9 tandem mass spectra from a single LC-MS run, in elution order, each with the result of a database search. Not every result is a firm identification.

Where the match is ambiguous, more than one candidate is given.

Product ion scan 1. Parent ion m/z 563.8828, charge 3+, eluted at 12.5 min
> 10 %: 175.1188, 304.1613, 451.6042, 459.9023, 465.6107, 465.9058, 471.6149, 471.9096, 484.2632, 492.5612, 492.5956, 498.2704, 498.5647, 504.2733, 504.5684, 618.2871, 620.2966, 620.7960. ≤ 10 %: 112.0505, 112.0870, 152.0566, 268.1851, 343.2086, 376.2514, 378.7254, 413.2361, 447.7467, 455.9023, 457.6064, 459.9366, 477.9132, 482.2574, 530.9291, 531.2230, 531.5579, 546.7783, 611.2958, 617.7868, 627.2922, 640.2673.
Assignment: (tmtpro)-AHSRS(ph)S(ph)S(ph)EER 65%; or (tmtpro)-AHS(ph)RSS(ph)S(ph)EER 5%
Precursor neutral mass: 1688.627 Da
Peak identities (first sequence):
imm. R-NH3 112.0870
y1 175.1188
y2 304.1613
b1 376.2514
b4++ 378.7254
b5-H3PO4++ 413.2361
precursor-H3PO4+++ 531.2230
precursor-H3PO4+++ isotope 531.5579

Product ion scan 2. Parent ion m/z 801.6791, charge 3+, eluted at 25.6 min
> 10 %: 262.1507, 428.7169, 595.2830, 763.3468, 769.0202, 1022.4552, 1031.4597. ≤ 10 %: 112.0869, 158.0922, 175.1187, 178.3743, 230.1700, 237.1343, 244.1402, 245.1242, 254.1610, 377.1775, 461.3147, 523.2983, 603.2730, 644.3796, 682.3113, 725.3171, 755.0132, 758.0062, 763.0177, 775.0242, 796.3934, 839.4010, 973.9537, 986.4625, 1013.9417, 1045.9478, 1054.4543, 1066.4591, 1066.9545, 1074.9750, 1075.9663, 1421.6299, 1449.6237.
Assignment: (tmtpro)-RNS(ph)C(cam)NQC(cam)NEPRPEDSR 90%
PTMs: a TMTpro tag on the N-terminus, phosphorylation on S3, carbamidomethylation on C4 and carbamidomethylation on C7; Error: -0.9 ppm; Precursor neutral mass: 2402.015 Da
Peak identities:
imm. R-NH3 112.0869
y1-NH3 158.0922
y1 175.1187
y2-H2O 244.1402
y2-NH3 245.1242
int PR 254.1610
y2 262.1507
y3 377.1775
y7++ 428.7169
b1 461.3147
int PRPED 595.2830
y5 603.2730
b3-H3PO4 644.3796
int PRPEDS 682.3113
precursor-H3PO4+++ 769.0202
y7-NH3 839.4010
b14-H3PO4++ 1022.4552
b9-H3PO4 1449.6237

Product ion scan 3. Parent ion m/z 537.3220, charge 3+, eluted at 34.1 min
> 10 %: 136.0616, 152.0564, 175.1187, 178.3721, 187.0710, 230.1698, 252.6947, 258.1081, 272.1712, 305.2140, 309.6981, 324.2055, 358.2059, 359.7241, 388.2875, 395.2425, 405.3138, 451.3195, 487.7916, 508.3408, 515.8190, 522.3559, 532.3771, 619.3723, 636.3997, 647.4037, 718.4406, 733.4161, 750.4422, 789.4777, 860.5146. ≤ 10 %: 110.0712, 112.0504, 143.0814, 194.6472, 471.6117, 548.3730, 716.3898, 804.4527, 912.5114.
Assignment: (tmtpro)-KVDAAANQGK(tmtpro) 60%; or K(tmtpro)VDAAANQGK(tmtpro) 35%
Precursor neutral mass: 1608.944 Da
Peak identities (first sequence):
int AA 143.0814
int DA 187.0710
int DAA 258.1081
whole tag 305.2140
b3++ 324.2055
b4++ 359.7241
b5++ 395.2425
a1 405.3138
y1 451.3195
y2 508.3408
b2 532.3771
y3-NH3 619.3723
y3 636.3997
b3 647.4037
b4 718.4406
y4-NH3 733.4161
y4 750.4422
b5 789.4777
y5-NH3 804.4527
b6 860.5146

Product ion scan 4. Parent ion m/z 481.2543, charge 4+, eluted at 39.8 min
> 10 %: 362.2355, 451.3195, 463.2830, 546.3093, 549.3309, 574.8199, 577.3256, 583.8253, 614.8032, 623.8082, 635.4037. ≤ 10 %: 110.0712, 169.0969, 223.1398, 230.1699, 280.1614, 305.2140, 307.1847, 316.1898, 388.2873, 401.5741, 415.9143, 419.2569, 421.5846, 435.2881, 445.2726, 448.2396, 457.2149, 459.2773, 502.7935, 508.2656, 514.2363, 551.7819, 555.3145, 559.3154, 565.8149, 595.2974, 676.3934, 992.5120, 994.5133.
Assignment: (tmtpro)-GTNVGSSGRS(ph)PSK(tmtpro) 98%
PTMs: a TMTpro tag on the N-terminus, phosphorylation on S10 and a TMTpro tag on K13; Error: -1.8 ppm; Precursor neutral mass: 1920.988 Da; Specificity: one end was not made by the enzyme
Peak identities:
whole tag 305.2140
b1 362.2355
a2 435.2881
b2-H2O 445.2726
y1 451.3195
y6-H3PO4++ 459.2773
b2 463.2830
y7-H3PO4++ 502.7935
y6++ 508.2656
y8-H3PO4++ 546.3093
a3 549.3309
y7++ 551.7819
b3-H2O 559.3154
y9-H3PO4++ 574.8199
b3 577.3256
y8++ 595.2974
y9-H2O++ 614.8032
y9++ 623.8082
y3 635.4037
b4 676.3934

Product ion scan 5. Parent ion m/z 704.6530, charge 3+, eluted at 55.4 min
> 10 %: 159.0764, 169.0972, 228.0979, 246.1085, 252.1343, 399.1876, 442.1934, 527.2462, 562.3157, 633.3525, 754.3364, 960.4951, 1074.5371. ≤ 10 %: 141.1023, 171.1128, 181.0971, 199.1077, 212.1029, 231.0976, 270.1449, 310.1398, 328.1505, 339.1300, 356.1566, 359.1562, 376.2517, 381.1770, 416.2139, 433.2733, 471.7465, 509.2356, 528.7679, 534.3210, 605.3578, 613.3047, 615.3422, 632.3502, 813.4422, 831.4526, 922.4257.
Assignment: (tmtpro)-AGEAPTENPAPATEQSS(ph)A 60%; or (tmtpro)-AGEAPTENPAPATEQS(ph)SA 30%; or (tmtpro)-AGEAPTENPAPAT(ph)EQSSA 5%
Precursor neutral mass: 2110.937 Da
Peak identities (first sequence):
int AP-CO 141.1023
y2-H3PO4 159.0764
int AP 169.0972
int PT-CO 171.1128
int PT-H2O 181.0971
int PT 199.1077
int NP 212.1029
int TE 231.0976
y3-H3PO4 246.1085
int APT-H2O 252.1343
int APT 270.1449
int PTE-H2O 310.1398
int PTE 328.1505
int TEQ 359.1562
b1 376.2517
int EAPT 399.1876
b2 433.2733
int PTEN 442.1934
int PATEQ 527.2462
a3 534.3210
b3 562.3157
a4 605.3578
b4-H2O 615.3422
b4 633.3525
b6-H2O 813.4422
b6 831.4526
b7 960.4951
b8 1074.5371

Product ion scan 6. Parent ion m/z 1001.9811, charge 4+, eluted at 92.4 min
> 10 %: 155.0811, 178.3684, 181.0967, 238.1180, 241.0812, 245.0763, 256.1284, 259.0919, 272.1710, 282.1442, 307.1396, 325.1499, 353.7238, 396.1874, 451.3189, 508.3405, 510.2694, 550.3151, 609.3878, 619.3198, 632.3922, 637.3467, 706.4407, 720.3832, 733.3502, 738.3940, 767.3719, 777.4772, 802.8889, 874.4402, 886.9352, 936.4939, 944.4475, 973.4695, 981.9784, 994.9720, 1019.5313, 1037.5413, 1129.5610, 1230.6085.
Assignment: (tmtpro)-SGTSTPTTPGSTAIT(ph)PGTPPSYSSRTPGTPGTPSYPR picked at isotope +1 20%; or (tmtpro)-SGTSTPTTPGSTAITPGT(ph)PPSYSSRTPGTPGTPSYPR picked at isotope +1 15%; or (tmtpro)-SGTSTPTTPGS(ph)TAITPGTPPSYSSRTPGTPGTPSYPR picked at isotope +1 10%; or (tmtpro)-SGTSTPTTPGSTAITPGTPPSYS(ph)SRTPGTPGTPSYPR picked at isotope +1 10%
Precursor neutral mass: 4003.895 Da (M+1 peak)
Peak identities (first sequence):
int PG 155.0811
int TPG-H2O 238.1180
int TPG 256.1284
y2 272.1710
int PPS 282.1442
b3 550.3151
y5 619.3198
b4 637.3467
b5-H2O 720.3832
b5 738.3940
y8 874.4402
b7 936.4939
b8-H2O 1019.5313
b8 1037.5413
y11 1129.5610
y12 1230.6085

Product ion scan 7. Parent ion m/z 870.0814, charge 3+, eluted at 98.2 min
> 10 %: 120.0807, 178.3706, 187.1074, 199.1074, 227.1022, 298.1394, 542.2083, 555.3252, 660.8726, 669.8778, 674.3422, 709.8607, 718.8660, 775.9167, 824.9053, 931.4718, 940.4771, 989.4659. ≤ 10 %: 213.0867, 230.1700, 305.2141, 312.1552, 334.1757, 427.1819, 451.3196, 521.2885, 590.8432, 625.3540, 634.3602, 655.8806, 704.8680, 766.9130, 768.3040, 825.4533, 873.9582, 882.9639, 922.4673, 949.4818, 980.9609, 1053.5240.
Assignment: (tmtpro)-TDK(tmtpro)SS(ph)ASAPDVDDPEAFPA 55%; or (tmtpro)-TDK(tmtpro)S(ph)SASAPDVDDPEAFPA 45%
Precursor neutral mass: 2607.222 Da
Peak identities (first sequence):
imm. F 120.0807
y2 187.1074
int PE-CO 199.1074
int PD 213.0867
int PE 227.1022
int PEA 298.1394
whole tag 305.2141
int PDV 312.1552
y3 334.1757
int PDVD 427.1819
b2 521.2885
int PDVDD 542.2083
b5-H3PO4++ 555.3252
b6-H3PO4++ 590.8432
b7-H3PO4++ 634.3602
b8-H3PO4++ 669.8778
b7-H2O++ 674.3422
b8-H2O++ 709.8607
b8++ 718.8660
b10-H3PO4++ 775.9167
b10++ 824.9053
b11-H3PO4++ 825.4533
b12-H3PO4++ 882.9639
b13-H3PO4++ 940.4771
b13-NH3++ 980.9609
b13++ 989.4659
b15-H3PO4++ 1053.5240

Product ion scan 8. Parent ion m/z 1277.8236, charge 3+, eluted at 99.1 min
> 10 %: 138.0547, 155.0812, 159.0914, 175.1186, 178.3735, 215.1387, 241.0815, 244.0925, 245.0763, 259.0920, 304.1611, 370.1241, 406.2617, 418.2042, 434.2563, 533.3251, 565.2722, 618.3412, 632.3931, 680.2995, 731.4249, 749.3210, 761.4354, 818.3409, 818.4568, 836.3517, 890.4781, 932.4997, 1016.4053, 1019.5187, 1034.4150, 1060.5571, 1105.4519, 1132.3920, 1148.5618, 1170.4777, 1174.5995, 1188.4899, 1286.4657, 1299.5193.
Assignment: (tmtpro)-TPDLSNQNSSDQANEEWET(ph)AS(ph)ESS(ph)DFNER 35%; or (tmtpro)-TPDLSNQNSS(ph)DQANEEWETASES(ph)S(ph)DFNER 15%; or (tmtpro)-TPDLSNQNS(ph)SDQANEEWETASES(ph)S(ph)DFNER 10%; or (tmtpro)-TPDLSNQNSS(ph)DQANEEWETAS(ph)ESS(ph)DFNER 10%
Precursor neutral mass: 3830.449 Da
Peak identities (first sequence):
imm. W 159.0914
y1 175.1186
int EE-H2O 241.0815
int DQ 244.0925
int EE 259.0920
y2 304.1611
b1 406.2617
y3 418.2042
y4 565.2722
b3 618.3412
y5 680.2995
b4 731.4249
y6-H3PO4 749.3210
b5 818.4568
y7-H3PO4 836.3517
b6 932.4997
b7 1060.5571
y9-H3PO4 1132.3920
b8 1174.5995

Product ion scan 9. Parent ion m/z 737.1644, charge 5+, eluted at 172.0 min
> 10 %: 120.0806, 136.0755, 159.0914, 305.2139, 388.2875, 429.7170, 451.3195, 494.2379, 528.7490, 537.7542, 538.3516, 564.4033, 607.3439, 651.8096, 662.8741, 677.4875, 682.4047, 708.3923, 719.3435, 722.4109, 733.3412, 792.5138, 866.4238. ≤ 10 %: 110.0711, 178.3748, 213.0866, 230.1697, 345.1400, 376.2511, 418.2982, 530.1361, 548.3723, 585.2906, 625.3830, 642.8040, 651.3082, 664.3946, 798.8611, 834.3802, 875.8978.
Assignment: (tmtpro)-DHSVDESLDYMATWNMSMLQTQDIIK(tmtpro) picked at isotope +2 85%
PTMs: a TMTpro tag on the N-terminus and a TMTpro tag on K26; Precursor neutral mass: 3680.786 Da (M+2 peak)
Peak identities:
imm. H 110.0711
imm. Y 136.0755
imm. W 159.0914
whole tag 305.2139
int TQD 345.1400
b5++ 429.7170
y1 451.3195
b6++ 494.2379
b7-H2O++ 528.7490
b7++ 537.7542
y2 564.4033
b8-H2O++ 585.2906
b9-H2O++ 642.8040
b9++ 651.8096
y3 677.4875
b10++ 733.3412
y4 792.5138
b11++ 798.8611
b12++ 834.3802
b13-H2O++ 875.8978

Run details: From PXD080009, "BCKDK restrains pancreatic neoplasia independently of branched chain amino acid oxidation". Organism: Mus musculus. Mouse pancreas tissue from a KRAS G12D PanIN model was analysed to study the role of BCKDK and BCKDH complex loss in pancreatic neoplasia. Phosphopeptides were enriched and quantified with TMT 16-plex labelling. Sample conditions: material: pancreas tissue; extract: phosphopeptide enrichment (Fe-NTA). The sample was digested using trypsin. Setup: Orbitrap Fusion Lumos, HCD.